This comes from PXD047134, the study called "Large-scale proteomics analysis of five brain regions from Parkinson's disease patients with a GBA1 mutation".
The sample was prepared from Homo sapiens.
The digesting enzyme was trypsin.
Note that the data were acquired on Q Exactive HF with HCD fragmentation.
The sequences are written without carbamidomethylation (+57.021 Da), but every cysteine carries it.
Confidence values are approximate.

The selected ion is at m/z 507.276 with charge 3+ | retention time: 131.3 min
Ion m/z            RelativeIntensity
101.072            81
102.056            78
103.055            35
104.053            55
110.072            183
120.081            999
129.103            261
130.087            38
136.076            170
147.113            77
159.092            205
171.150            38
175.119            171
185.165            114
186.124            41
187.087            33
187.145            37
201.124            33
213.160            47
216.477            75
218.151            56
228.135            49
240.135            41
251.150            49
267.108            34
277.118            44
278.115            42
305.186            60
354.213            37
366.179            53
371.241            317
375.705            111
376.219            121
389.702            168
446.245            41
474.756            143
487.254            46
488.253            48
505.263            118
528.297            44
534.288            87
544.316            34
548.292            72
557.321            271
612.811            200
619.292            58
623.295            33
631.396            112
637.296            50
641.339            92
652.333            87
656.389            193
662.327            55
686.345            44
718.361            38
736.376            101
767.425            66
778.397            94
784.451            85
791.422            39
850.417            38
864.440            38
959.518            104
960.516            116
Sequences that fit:
1. EKFTMVQVWPVR	99%
Molecular formula: C71H110N18O17S
Bond coverage: 5 of 11
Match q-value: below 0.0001
Protein: V-type proton ATPase catalytic subunit A (ATP6V1A, P38606)
Precursor neutral mass: 1518.806 Da
Assigned peaks: 120.08 = immonium F; 371.24 = y3; 557.32 = y4; 159.09 = immonium W; 656.39 = y5; 175.12 = y1; 736.38 = b6; 784.45 = y6; 101.07 = immonium Q; 102.06 = a1; 767.43 = y6-NH3; 619.29 = b5-H2O; 104.05 = immonium M; 228.14 = int(VQ); 488.25 = b4-H2O; 240.14 = b2-H2O; 186.12 = y3 2+; 718.36 = b6-H2O; 354.21 = y3-NH3
Likely co-fragmented peptide: GRQLADHLGFEFFEASAK [z=4] - 147.11 = y1; 218.15 = y2; 376.22 = y4; 505.26 = y5; 641.34 = b6; 652.33 = y6; 778.40 = b7